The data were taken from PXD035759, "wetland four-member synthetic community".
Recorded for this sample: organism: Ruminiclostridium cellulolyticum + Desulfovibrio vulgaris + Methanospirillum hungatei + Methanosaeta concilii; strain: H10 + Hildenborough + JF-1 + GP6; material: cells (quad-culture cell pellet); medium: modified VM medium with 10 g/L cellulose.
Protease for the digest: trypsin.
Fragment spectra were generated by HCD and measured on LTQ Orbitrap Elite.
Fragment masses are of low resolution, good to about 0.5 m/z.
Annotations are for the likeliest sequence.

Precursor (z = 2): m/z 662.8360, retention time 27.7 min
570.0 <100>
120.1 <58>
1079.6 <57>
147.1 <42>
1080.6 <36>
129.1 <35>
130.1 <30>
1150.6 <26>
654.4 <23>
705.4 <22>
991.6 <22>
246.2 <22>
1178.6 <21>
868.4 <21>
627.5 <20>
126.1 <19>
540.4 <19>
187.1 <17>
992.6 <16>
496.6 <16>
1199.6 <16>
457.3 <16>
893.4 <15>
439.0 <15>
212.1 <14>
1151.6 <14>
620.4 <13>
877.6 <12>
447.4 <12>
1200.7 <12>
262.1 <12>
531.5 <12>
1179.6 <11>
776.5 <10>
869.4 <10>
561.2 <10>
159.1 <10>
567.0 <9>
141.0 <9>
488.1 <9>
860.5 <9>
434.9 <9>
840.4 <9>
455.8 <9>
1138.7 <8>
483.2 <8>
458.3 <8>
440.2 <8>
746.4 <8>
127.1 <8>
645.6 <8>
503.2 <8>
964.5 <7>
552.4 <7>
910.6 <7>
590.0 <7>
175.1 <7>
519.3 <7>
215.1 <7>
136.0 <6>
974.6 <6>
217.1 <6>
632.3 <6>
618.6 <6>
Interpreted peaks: 147.1 (y1+ +K), 246.2 (y2+ +V), 457.3 (y4+ +PN), 620.4 (y5+ +Y), 776.5 (y6+ +R), 877.6 (y7+ +T), 991.6 (y8+ +N), 496.6 (y8++), 1138.7 (y9+ +F), 570.0 (y9++), 627.5 (y10++ +D), 187.1 (b2+ +AD), 705.4 (b6+), 868.4 (b7+ +Y), 434.9 (b7++), 1079.6 (b9+ +PN), 540.4 (b9++), 1178.6 (b10+ +V), 590.0 (b10++), 129.1 (y1-H2O+), 860.5 (y7-NH3+), 974.6 (y8-NH3+), 618.6 (y10-H2O++), 159.1 (a2+), 840.4 (a7+), 120.1 (immonium F), 136.0 (immonium Y), 869.4 (b7+ M+1), 992.6 (y8+ M+1), 1080.6 (b9+ M+1), 1179.6 (b10+ M+1)
Interpretation: ADFNTRYPNVK [0.99]
Chemical formula: C59H89N17O18 | Monoisotopic mass: 1323.6571 Da | Intensity explained: 64% | Backbone bonds with an ion: 9 of 10 | Protein's organism: Ruminiclostridium cellulolyticum | Measured neutral mass: 1323.657 Da | Peptide ends: one end was not made by the enzyme | Residues the ladder does not order: P8-N9